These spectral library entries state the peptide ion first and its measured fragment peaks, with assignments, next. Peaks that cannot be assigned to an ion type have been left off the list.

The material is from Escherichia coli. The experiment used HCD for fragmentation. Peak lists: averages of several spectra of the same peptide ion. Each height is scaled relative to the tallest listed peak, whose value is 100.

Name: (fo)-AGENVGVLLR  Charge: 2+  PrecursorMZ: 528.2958
129.066: 4 (a2)
139.050: 5 (b2-18)
157.061: 9 (b2)
158.092: 8 (y1-17)
159.076: 5 (int. GE-28)
175.119: 44 (y1)
185.165: 12 (int. VL-28)
186.124: 9 (int. NV-28)
187.072: 33 (int. GE)
199.181: 5 (int. LL-28)
213.160: 8 (int. VL)
214.119: 5 (int. NV)
226.083: 7 (int. EN-18)
227.176: 4 (int. LL)
244.093: 6 (int. EN)
258.109: 8 (a3)
268.093: 11 (b3-18)
270.181: 9 (int. GVL)
271.177: 10 (y2-17)
283.104: 8 (int. GEN-18)
286.103: 26 (b3)
288.203: 12 (y2)
301.114: 7 (int. GEN)
382.136: 16 (b4-18)
384.263: 6 (y3-17)
400.146: 11 (b4)
401.287: 26 (y3)
499.214: 8 (b5)
500.356: 13 (y4)
557.378: 100 (y5)
656.445: 19 (y6)
753.464: 10 (y7-17)
770.490: 22 (y7)
How sure: 99%

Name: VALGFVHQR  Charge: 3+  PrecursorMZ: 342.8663
72.082: 100 (immonium V)
84.045: 3 (immonium Q-17)
86.097: 75 (immonium L/I)
110.072: 10 (immonium H)
112.087: 4 (immonium R-17)
120.081: 30 (immonium F)
143.118: 24 (a2)
153.102: 3 (b2-18)
157.109: 3 (y1-18)
157.134: 21 (int. AL-28)
171.113: 11 (b2)
175.119: 19 (y1)
177.102: 7 (int. GF-28)
185.129: 6 (int. AL)
205.098: 3 (int. GF)
220.622: 9 (y3^2)
242.151: 3 (int. ALG)
270.156: 6 (y4^2)
303.177: 8 (y2)
318.182: 3 (int. LGF)
372.201: 9 (y6^2)
428.742: 3 (y7^2)
440.237: 19 (y3)
539.305: 11 (y4)
686.373: 3 (y5)
743.395: 16 (y6)
How sure: 99%